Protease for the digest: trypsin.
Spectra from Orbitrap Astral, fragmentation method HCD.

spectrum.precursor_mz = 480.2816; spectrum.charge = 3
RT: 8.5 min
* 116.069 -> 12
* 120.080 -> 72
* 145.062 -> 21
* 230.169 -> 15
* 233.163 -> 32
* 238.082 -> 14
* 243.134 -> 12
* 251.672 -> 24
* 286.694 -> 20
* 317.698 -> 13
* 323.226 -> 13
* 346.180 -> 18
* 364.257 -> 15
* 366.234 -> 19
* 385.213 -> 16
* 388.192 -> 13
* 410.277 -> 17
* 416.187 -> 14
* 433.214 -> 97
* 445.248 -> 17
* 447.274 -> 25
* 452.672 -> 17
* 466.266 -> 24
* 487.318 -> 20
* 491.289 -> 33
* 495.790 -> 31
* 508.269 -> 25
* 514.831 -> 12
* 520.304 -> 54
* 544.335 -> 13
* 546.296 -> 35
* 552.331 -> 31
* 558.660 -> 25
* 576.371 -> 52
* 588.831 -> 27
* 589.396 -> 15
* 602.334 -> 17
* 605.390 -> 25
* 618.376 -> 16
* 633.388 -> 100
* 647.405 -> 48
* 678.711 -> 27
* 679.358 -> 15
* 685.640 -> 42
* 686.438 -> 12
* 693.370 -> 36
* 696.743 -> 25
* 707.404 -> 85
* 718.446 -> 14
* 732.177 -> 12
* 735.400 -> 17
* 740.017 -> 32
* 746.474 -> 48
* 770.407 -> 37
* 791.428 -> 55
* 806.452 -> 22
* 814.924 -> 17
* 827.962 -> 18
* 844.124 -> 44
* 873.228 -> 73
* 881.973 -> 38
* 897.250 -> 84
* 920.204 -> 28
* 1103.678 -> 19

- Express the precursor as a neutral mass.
  By the relation M = (m/z − 1.00728) × 3, M is 1437.823 Da.

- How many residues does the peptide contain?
  A total of 10 residues.

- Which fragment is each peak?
  y3 346.18 | y4 433.21 | y5 546.30 | y6 693.37 | y7 806.45 | b2 520.30 | b3 633.39 | b4 746.47 | y4-NH3 416.19 | a3 605.39 | immonium F 120.08

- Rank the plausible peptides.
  {"(tmtpro)-TNLIFLSGNR": "very high"}

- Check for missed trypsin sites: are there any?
  No missed sites.